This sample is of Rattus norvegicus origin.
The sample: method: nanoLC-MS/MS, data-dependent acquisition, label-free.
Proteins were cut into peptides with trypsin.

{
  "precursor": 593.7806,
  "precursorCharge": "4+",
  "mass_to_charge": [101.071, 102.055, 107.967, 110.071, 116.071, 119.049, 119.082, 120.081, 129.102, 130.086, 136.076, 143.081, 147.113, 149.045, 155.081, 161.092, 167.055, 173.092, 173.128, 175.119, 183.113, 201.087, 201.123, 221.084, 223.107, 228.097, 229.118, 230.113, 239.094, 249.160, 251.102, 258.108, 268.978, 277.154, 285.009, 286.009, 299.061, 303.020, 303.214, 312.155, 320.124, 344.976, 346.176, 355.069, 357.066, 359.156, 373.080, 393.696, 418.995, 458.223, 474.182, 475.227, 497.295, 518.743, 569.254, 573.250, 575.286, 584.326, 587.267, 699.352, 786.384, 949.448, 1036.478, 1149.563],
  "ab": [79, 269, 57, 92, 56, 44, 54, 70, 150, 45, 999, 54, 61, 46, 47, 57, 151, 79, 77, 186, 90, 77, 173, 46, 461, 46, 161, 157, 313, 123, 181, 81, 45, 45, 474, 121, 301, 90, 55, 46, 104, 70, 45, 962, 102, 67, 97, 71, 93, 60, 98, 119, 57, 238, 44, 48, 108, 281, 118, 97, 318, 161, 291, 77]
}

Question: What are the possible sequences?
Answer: IDTQEVEASSYLSYSDSGHKR
Certainty: 99%

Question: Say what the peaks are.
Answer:
- Q immonium, 101.071
- E immonium, 102.055
- H immonium, 110.071
- Y immonium, 136.076
- y1, 175.119
- a2, 201.123
- b2, 229.118
- y2, 303.214
- b3-H2O, 312.155
- internal-TQE, 359.156
- y7^2, 393.696
- b4, 458.223
- internal-DTQE, 474.182
- y8^2, 475.227
- y4, 497.295
- y9^2, 518.743
- b5-H2O, 569.254
- y10^2, 575.286
- y5, 584.326
- b5, 587.267
- y6, 699.352
- y7, 786.384
- y8, 949.448
- y9, 1036.478
- y10, 1149.563

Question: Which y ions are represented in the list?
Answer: y1, y2, y4, y5, y6, y7, y8, y9 and y10.